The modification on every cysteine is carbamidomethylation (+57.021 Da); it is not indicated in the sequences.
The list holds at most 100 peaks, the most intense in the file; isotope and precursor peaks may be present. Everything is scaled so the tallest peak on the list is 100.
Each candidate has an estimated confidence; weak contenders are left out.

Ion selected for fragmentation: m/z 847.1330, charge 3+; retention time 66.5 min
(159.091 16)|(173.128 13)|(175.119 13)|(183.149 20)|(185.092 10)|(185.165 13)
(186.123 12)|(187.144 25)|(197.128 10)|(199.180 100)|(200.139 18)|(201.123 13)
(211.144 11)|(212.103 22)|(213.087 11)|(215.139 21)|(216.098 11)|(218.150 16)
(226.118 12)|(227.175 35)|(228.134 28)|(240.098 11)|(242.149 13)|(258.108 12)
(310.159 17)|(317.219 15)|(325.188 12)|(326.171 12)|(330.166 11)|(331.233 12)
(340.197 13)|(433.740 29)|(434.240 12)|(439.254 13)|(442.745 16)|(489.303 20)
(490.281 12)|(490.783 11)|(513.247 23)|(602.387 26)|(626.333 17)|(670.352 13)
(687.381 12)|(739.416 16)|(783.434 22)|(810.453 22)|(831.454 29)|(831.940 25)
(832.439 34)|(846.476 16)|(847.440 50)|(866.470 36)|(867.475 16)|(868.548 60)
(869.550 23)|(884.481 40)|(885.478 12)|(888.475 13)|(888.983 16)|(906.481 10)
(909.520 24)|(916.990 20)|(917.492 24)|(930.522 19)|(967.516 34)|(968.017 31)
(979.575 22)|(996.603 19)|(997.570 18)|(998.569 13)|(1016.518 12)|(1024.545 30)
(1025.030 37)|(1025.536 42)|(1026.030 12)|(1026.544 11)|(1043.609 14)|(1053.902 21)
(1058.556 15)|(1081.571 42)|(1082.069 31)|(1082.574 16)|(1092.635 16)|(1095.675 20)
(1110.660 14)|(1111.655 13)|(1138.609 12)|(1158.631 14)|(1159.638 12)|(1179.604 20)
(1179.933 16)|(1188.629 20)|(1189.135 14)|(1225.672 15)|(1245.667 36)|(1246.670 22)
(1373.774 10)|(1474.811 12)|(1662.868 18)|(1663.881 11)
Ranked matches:
1. TGK[Biotin]LLAVDYEQVQPDILILGK: 90%
Modified residues: biotinylation on K3
Precursor mass error: +0.2 ppm
Cleavages seen: 10 of 20
Protein's organism: Drosophila melanogaster
Precursor neutral mass: 2538.377 Da
Residues whose order the peaks leave open: T1-K3, Y9-Q11, P14-I18, L19-K21
Ions assigned:
868.55,y8
1024.55,b8
909.52,b7
869.55,y8 isotope
513.25,b3
979.58,y9-NH3
810.45,b6
1095.68,y10
1188.63,b20-NH3++
996.60,y9
626.33,b4
739.42,b5
317.22,y3
1189.14,b20-NH3++ isotope
186.12,y2-H2O

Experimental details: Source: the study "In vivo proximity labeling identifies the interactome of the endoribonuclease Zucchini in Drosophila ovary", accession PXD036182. Sample origin: Drosophila melanogaster. Sample conditions: material: ovary; genotype: transgenic Zucchini-TurboID; treatment: bait: Zucchini-TurboID; extract: streptavidin-enriched biotinylated peptides. Peptides were generated by digestion with trypsin. How were the spectra acquired? On Orbitrap Eclipse, using HCD.